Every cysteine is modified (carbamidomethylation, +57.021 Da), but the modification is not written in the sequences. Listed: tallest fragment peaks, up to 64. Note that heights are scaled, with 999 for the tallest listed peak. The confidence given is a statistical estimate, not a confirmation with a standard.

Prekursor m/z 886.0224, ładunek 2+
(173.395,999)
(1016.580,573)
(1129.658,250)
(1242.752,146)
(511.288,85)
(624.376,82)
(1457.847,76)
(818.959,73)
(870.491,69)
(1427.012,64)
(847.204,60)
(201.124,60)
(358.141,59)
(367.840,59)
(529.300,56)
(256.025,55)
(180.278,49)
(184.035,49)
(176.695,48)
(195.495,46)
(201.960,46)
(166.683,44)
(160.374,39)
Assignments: 1016.580 y9, 1129.658 y10, 1242.752 y11, 1457.847 y13, 201.124 b2, 529.300 b5, 511.288 b5-18, 624.376 b6-18
First choice: LSLSQILPVIENFGLK, probability 90%
Modifications: none
Molecular formula: C83H139N19O23
Precursor error: +0.6 ppm
Order not shown by the fragments: L1-S2, S4-Q5, P8-K16

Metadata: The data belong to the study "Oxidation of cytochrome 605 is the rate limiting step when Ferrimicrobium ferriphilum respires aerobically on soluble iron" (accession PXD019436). The sample is from Ferrimicrobium acidiphilum DSM 19497. Recorded for this sample: run type: fraction series; strain: DSM 19497; material: cells; fraction: basic reverse phase fraction 09. Cleaved with trypsin. The fragmentation method was HCD, and the measurements were made on Orbitrap Fusion.